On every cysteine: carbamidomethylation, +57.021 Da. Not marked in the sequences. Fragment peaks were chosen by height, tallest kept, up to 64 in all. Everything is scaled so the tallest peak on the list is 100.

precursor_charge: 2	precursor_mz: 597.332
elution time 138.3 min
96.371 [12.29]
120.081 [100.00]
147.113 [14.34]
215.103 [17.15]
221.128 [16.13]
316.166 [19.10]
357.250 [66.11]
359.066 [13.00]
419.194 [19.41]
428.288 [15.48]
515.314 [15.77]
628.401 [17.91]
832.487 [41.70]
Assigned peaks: 147.11 is y1; 357.25 is y3; 428.29 is y4; 628.40 is y6; 832.49 is y8; 215.10 is b2; 419.19 is b4; 120.08 is imm. F
Candidate: (+42.01)-ATFGFLSAPLK (prob. 99%)
Theoretical neutral mass: 1192.6492 Da; Intensity explained: 79%; Cleavages seen: 7 of 10; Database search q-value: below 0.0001; Protein match: Apoptosis-linked gene 2-interacting protein X 1 (alx-1, P34552); Species: Caenorhabditis elegans; Neutral mass: 1192.649 Da; Stretches of unproven order: A1-T2, L6-S7, P9-L10

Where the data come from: The material is from Caenorhabditis elegans. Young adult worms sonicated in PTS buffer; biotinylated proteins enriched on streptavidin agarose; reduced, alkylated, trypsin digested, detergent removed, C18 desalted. Experimental condition: material: whole animals, neuronal proteins labelled by TurboID; genotype: pan-neuronal pkc-1(A160E) gain of function; pan-neuronal TurboID; time: young adult; extract: streptavidin-enriched proteins, total peptides. The proteins underwent trypsin digestion. Note that the data were acquired on Q Exactive HF with HCD fragmentation.